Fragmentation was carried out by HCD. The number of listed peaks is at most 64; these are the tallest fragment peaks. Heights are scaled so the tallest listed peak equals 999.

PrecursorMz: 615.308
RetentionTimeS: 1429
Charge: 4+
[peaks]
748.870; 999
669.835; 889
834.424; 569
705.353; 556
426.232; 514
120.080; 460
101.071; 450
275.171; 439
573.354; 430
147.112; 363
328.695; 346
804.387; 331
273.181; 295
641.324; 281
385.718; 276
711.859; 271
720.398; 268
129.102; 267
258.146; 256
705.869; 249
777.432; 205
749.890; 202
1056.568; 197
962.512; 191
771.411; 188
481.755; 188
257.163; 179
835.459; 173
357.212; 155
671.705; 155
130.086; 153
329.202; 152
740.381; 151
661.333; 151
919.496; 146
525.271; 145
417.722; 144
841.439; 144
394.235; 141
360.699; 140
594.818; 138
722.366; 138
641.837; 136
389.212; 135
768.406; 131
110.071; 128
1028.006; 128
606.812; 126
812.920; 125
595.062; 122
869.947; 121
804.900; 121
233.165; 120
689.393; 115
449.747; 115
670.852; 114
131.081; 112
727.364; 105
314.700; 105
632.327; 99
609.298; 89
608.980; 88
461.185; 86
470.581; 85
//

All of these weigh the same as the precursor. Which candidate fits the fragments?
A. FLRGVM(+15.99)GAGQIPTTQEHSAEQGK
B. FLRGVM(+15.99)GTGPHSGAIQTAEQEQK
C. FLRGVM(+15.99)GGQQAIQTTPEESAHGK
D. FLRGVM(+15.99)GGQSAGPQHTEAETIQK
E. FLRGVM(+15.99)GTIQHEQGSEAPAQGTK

The answer is D. b and y ions with a match: 5 for A, 7 for B, 9 for C, 16 for D and 5 for E.

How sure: secure
Matched peaks: 147.112 y1 +K; 275.171 y2 +Q; 689.393 y6; 919.496 y8 +TE; 641.324 y11^2 +PQH; 669.835 y12^2 +G; 705.353 y13^2 +A; 470.581 y13^3; 748.870 y14^2 +S; 812.920 y15^2 +Q; 573.354 b5; 720.398 b6 +M(+15.99); 360.699 b6^2; 389.212 b7^2 +G; 834.424 b8 +G; 417.722 b8^2; 962.512 b9 +Q; 481.755 b9^2; 525.271 b10^2 +S; 129.102 y1-H2O; 130.086 y1-NH3; 257.163 y2-H2O; 258.146 y2-NH3; 632.327 y11-H2O^2; 661.333 y12-NH3^2; 804.387 y15-NH3^2; 1056.568 b11-CH4SO; 233.165 a2; 101.071 immonium Q; 110.071 immonium H; 120.080 immonium F